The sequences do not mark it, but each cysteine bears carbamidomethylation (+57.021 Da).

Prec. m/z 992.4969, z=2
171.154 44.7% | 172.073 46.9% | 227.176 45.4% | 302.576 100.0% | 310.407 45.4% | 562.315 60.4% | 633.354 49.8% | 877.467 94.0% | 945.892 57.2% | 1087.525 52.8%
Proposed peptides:
1) LLEFNQQSM(+15.99)PFASASIGK [0.60]
2) other [0.40]
Peaks accounted for: 877.47 y9, 562.32 y6, 633.35 y7, 227.18 b2

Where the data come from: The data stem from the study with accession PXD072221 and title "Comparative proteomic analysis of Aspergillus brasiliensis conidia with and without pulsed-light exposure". The biological source of the sample is Aspergillus brasiliensis CBS 101740. The sample: strain: CBS 101740; material: conidia; treatment: untreated control; dose: 0 J/cm2. Cleaved with trypsin. Spectrometer: Q Exactive HF.